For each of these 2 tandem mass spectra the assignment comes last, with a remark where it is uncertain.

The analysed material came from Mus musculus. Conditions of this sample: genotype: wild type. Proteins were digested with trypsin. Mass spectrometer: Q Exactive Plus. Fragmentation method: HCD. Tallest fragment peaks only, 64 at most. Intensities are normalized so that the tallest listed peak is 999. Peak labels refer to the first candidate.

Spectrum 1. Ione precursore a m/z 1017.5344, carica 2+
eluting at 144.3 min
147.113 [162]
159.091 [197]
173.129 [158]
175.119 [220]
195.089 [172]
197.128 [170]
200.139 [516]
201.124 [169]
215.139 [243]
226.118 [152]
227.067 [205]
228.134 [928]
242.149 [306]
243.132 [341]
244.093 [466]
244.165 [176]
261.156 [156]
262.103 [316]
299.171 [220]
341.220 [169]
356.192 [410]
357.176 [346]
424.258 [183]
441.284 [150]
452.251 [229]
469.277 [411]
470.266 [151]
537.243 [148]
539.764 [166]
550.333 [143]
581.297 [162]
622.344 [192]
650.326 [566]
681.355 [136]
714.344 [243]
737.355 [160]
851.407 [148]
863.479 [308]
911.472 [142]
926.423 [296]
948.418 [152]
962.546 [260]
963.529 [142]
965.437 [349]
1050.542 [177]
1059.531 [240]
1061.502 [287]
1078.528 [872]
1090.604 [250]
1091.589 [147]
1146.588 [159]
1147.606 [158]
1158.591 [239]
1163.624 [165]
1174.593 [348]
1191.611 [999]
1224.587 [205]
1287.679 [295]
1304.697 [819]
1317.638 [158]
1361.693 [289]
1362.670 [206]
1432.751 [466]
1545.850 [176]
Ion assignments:
1191.611,b11
228.134,NI internal
1078.528,b10
1304.697,b12
650.326,b6
200.139,NI-CO internal
1432.751,b14
244.093,y2-H2O
356.192,GAIN internal
965.437,b9
1174.593,b11-NH3
357.176,y3-H2O
243.132,IE internal
262.103,y2
242.149,IGA internal
1287.679,b12-NH3
1361.693,b13
1061.502,b10-NH3
215.139,IE-CO internal
299.171,AIN internal
1545.850,b15
195.089,b2
201.124,IS internal
341.220,NLL internal
539.764,b10++
737.355,b7
173.129,IS-CO internal
948.418,b9-NH3
537.243,b5
851.407,b8
681.355,b13++
Rank 1: GHLDNISNNLLIGAINIEN (99%)
Error: +0.0 ppm
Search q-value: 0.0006
Specificity: one end was not made by the enzyme

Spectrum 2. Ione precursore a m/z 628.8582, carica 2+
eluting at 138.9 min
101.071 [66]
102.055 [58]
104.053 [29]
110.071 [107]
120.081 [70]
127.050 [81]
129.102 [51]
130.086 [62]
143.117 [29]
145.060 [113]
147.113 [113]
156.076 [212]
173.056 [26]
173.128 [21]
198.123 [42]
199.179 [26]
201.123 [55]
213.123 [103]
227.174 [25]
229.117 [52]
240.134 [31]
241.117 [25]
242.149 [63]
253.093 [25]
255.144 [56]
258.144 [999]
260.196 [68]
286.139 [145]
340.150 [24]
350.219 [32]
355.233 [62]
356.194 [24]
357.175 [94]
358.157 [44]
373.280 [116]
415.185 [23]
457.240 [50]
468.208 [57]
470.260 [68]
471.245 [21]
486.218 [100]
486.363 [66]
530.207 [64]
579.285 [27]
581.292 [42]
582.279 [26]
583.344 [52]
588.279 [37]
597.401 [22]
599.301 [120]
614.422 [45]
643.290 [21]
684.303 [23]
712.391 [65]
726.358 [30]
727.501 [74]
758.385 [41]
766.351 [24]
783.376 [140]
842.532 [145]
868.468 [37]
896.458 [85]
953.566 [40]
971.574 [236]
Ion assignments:
258.144,a2
971.574,y8
286.139,b2
842.532,y7
373.280,y3
145.060,a1
147.113,y1
486.218,EDLQ internal
357.175,DLQ internal
727.501,y6
470.260,DLQI internal
260.196,y2
486.363,y4
101.071,immonium Q
530.207,b4
242.149,LQ internal
130.086,y1-NH3
355.233,LQI internal
102.055,immonium E
201.123,DL-CO internal
229.117,DL internal
129.102,y1-H2O
614.422,y5
358.157,LED internal
953.566,y8-H2O
173.056,b1
199.179,IL-CO internal
227.174,IL internal
340.150,LED-H2O internal
415.185,b3
597.401,y5-NH3
471.245,LEDL internal
643.290,b5
Rank 1: (+57.02)-DLEDLQILIK (80%); else D(+57.02)LEDLQILIK (5%)
Same sequence; the site is what is uncertain.